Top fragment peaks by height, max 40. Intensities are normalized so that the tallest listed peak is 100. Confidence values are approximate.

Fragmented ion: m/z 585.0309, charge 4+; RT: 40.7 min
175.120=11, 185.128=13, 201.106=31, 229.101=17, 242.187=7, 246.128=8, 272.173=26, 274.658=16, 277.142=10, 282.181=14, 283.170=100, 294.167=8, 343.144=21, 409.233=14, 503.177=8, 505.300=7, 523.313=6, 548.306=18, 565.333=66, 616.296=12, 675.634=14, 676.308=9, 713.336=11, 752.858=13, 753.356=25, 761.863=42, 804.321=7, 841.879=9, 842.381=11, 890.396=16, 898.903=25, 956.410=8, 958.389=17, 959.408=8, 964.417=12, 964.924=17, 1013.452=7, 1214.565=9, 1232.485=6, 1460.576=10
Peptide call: ALKPMNC[Carbamidomethyl]PGHC[Carbamidomethyl]LMFDHRPR - 0.99
Modified residues: carbamidomethylation on C7 and carbamidomethylation on C11 | Explained intensity: 81% | Protein: Threonine--tRNA ligase 1, cytoplasmic (TARS1, P26639) | Protein positions: 407-425 | Species: Homo sapiens | Stretches of unproven order: A1-L2, G9-H10, C11-D15, H16-R17
Fragment matches: 175.120 (y1); 185.128 (b2); 201.106 (int PM-CO); 229.101 (int PM); 242.187 (int LK); 272.173 (y2); 274.658 (y4-NH3++); 283.170 (y4++); 294.167 (int HR); 343.144 (int PMN); 503.177 (int PMNC[Carbamidomethyl]); 523.313 (b5-H2O); 548.306 (y4-NH3); 565.333 (y4); 616.296 (y9++); 675.634 (y16+++); 676.308 (y10-NH3++); 713.336 (y11++); 752.858 (y12-H2O++); 753.356 (y12-NH3++); 761.863 (y12++); 841.879 (y13++); 842.381 (y13++ isotope); 898.903 (y14++); 964.417 (y15++); 964.924 (y15++ isotope); 1214.565 (y9-NH3)

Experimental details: Source species: Homo sapiens. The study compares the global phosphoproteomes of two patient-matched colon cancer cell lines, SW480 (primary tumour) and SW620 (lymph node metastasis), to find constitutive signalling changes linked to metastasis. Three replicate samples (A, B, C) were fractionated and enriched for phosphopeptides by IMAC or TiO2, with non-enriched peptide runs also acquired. Sample conditions: material: cultured colon cancer cells; method: Q Exactive LC-MS/MS. Spectra were acquired by HCD fragmentation.